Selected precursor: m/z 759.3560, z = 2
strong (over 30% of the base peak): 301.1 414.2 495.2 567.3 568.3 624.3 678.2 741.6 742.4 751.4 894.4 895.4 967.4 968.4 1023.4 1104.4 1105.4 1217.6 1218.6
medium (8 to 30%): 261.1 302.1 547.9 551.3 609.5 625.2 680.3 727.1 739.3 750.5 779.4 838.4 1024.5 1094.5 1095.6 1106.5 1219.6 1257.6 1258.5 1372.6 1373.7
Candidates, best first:
1. YHLHEVDEAYNK	99%
Molecular formula: C68H96N18O22
Calculated mass: 1516.6947 Da
Intensity explained: 73%
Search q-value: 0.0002
Organism: Chlamydomonas reinhardtii
Observed mass: 1516.697 Da
Residues whose order the peaks leave open: N11-K12
Peak assignments: 261.1 y2 | 301.1 b2 | 414.2 b3 | 495.2 y4 | 547.9 b9^2 | 551.3 b4 | 609.5 y10^2 | 624.3 y5 | 625.2 y5+i | 678.2 y11^2 | 680.3 b5 | 739.3 y6 | 750.5 parent-H2O^2 | 779.4 b6 | 838.4 y7 | 894.4 b7 | 895.4 b7+i | 967.4 y8 | 968.4 y8+i | 1023.4 b8 | 1024.5 b8+i | 1094.5 b9 | 1104.4 y9 | 1105.4 y9+i | 1217.6 y10 | 1218.6 y10+i | 1257.6 b10 | 1258.5 b10+i

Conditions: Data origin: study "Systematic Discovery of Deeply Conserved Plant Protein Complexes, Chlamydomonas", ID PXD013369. The biological source of the sample is Chlamydomonas reinhardtii. Sample details: run type: fraction series; strain: UTEX 2337 (cell wall-less); material: whole cells; extract: nuclear extract (CelLytic PN kit); method: size exclusion fractionation (BioSep-SEC-s4000), Orbitrap Fusion; fraction: 14. The proteins were cleaved with trypsin. Low-resolution MS/MS; allow 0.5 m/z on fragment masses.